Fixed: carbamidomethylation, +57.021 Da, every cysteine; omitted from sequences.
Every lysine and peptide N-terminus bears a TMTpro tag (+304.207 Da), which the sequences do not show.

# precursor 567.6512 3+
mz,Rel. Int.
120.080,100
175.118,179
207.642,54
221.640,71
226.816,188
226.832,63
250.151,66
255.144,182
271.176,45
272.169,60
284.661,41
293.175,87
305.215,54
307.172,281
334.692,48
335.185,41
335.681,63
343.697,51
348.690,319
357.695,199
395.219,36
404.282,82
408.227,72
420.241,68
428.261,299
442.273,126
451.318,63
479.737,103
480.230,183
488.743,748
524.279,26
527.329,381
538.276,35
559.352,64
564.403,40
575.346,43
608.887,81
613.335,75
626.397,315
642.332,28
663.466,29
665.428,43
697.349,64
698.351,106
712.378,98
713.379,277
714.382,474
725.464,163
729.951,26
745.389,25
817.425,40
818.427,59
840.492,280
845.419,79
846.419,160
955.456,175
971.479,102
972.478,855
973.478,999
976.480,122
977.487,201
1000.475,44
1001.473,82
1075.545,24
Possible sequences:
#1 HGNTFDVVVGVPR (confidence 0.99)
Modifications: only the fixed ones
Molecular formula: C70[13C]7H122N20[15N]2O21
Theoretical neutral mass: 1699.9330 Da
Mass error: -0.7 ppm
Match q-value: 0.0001
Taxon: Bdellovibrio bacteriovorus
Neutral mass: 1699.932 Da
Peaks accounted for: 120.080 imm(F), 175.118 y1, 221.640 b1 2+, 250.151 b2 2+, 255.144 y2-NH3, 272.169 y2, 305.215 cleaved tag, 307.172 b3 2+, 348.690 b4-H2O 2+, 357.695 b4 2+, 428.261 y4, 442.273 b1, 479.737 b6-H2O 2+, 480.230 b6-NH3 2+, 488.743 b6 2+, 527.329 y5, 538.276 b7 2+, 613.335 b3, 626.397 y6, 714.382 b4, 725.464 y7, 840.492 y8, 976.480 b6, 1075.545 b7

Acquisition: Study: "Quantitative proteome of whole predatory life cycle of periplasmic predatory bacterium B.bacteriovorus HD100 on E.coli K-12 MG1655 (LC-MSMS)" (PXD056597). Species of origin: Bdellovibrio bacteriovorus HD100. Experimental condition: strain: HD100 and K-12 MG1655; material: cell pellet; genotype: wild type; medium: Ca/HEPES buffer. The peptides result from digestion with trypsin. Mass spectrometer: Orbitrap Fusion Lumos.